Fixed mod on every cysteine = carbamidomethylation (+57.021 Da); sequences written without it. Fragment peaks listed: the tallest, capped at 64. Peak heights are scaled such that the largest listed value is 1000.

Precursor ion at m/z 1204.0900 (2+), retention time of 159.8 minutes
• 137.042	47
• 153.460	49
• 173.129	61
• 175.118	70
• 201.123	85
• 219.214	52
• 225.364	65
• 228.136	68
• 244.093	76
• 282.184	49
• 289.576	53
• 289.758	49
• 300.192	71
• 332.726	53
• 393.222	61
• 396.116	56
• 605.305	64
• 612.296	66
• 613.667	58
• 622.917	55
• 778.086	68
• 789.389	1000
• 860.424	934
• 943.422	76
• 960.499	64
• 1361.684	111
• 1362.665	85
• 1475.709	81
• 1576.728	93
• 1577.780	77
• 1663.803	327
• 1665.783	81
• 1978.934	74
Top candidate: SLVQDSLSTNSSDLVAPSPDAFR as its M+1 isotope (fairly confident, 90%)
Mods: none
Calculated mass: 2405.1710 Da
Share of listed intensity explained: 75%
Species: Homo sapiens
Measured neutral mass: 2406.165 Da (M+1 peak)
Order not fixed by the main ion series: S1-L2, D5-L7, S8-T9, S11-V15, P17-S18, P19-D20, A21-F22
Peaks accounted for:
173.129: a2
175.118: y1
201.123: b2
228.136: int VQ
244.093: int QD
282.184: b3-H2O
300.192: b3
393.222: y3
605.305: y5
612.296: b6-H2O
789.389: y7
860.424: y8
1361.684: y13
1475.709: y14
1663.803: y16
1978.934: y19

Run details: Origin (species): Homo sapiens. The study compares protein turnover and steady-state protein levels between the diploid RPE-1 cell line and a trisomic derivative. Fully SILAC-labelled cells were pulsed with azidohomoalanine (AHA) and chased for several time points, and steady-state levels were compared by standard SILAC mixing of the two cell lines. Experimental condition: material: cells. The peptides come from proteins digested with trypsin. Fragmentation was carried out by HCD.